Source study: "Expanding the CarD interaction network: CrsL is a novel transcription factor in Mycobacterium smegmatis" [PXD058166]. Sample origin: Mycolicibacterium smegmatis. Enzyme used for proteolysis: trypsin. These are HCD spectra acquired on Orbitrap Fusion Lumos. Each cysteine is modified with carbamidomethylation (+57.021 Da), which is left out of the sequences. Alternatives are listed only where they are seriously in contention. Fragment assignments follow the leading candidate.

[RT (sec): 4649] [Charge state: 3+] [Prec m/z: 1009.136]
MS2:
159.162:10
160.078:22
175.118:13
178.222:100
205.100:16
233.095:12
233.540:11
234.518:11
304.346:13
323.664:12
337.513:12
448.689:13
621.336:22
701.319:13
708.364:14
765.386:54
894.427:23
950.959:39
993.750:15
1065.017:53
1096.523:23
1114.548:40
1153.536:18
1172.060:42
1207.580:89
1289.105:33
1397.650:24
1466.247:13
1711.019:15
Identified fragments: y1 +R (175.118); y5 (621.336); y6 +S (708.364); y7 +G (765.386); y8 +E (894.427); y10 +TT (1096.523); y11 +G (1153.536); y17 2+ (950.959); y19 2+ +LD (1065.017); y20 2+ +V (1114.548); y21 2+ +D (1172.060); y22 2+ +A (1207.580); y23 2+ +Y (1289.105); b2 +MT (233.095); a2 (205.100)
Call: MTSEYADVLDMFRELAGTTEGSPSYVR, confident
Mods: none | Chemical formula: C130H201N33O46S2 | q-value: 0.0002 | Protein match: RNA polymerase sigma-F factor (MSMEG_1804, A0QTD8) | Position in protein: 1-27 | Species: Mycolicibacterium smegmatis | Precursor neutral mass: 3024.386 Da